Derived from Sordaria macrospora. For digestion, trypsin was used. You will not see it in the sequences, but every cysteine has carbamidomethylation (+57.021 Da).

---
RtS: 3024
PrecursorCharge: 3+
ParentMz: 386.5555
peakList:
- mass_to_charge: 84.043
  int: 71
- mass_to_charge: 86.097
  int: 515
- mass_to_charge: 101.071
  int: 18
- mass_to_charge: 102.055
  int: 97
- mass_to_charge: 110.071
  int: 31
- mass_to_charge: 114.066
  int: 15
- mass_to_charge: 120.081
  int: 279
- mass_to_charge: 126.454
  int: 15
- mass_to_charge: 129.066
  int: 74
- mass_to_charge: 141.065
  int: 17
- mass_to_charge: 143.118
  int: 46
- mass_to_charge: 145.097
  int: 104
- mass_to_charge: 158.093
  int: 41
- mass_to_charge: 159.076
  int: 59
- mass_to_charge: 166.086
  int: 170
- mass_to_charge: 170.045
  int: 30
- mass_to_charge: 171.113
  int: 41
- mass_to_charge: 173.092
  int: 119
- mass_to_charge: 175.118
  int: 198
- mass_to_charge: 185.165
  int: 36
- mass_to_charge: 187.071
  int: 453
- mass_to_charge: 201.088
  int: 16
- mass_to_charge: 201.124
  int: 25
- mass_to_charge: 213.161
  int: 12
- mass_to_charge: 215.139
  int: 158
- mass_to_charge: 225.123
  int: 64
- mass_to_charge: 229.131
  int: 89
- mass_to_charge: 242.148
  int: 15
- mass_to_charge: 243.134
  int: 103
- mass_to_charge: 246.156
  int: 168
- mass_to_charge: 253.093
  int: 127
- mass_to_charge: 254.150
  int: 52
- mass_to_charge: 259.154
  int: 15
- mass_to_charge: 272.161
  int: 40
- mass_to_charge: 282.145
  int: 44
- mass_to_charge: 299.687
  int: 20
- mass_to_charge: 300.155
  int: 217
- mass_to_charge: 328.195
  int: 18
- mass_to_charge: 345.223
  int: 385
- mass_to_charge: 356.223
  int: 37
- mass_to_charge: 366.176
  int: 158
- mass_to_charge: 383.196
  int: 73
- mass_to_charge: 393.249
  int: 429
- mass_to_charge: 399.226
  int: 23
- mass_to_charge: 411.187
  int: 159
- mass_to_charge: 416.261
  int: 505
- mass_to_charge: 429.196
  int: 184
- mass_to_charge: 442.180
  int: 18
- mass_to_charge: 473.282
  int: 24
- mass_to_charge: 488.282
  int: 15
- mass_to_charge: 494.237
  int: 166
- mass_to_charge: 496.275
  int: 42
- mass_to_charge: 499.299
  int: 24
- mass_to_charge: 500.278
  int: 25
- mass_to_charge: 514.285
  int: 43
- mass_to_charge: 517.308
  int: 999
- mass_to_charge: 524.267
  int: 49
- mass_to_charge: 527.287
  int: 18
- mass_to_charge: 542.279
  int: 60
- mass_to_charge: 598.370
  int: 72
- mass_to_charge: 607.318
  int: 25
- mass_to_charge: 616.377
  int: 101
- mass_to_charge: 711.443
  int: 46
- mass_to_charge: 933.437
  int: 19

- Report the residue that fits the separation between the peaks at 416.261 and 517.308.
  gap=101.047; residue=threonine (T); residue mass=101.048

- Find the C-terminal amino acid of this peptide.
  Arginine, R.

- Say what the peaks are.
  y1+ +R	175.118
y2+ +A	246.156
y3+ +V	345.223
y4+ +A	416.261
y5+ +T	517.308
y5++	259.154
y6+ +V	616.377
b2+ +EI	243.134
b3+ +G	300.155
b4+ +E	429.196
b5+ +I	542.279
y1-NH3+	158.093
y2-NH3+	229.131
y3-NH3+	328.195
y5-H2O+	499.299
y5-NH3+	500.278
y6-H2O+	598.370
y6-H2O++	299.687
y7-H2O+	711.443
b2-H2O+	225.123
b3-H2O+	282.145
b4-H2O+	411.187
b5-H2O+	524.267
a1+	102.055
a2+	215.139
a3+	272.161
a5+	514.285
internal IG-CO	143.118
internal TA-CO	145.097
internal GE-CO	159.076
internal IG	171.113
internal TA	173.092
internal IV-CO	185.165
internal GE	187.071
internal VT	201.124
internal IV	213.161
internal AVA	242.148
internal GEIV	399.226
immonium E-H2O	84.043
immonium L/I	86.097

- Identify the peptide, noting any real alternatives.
  EIGEIVTAVAR [near certain, 99%]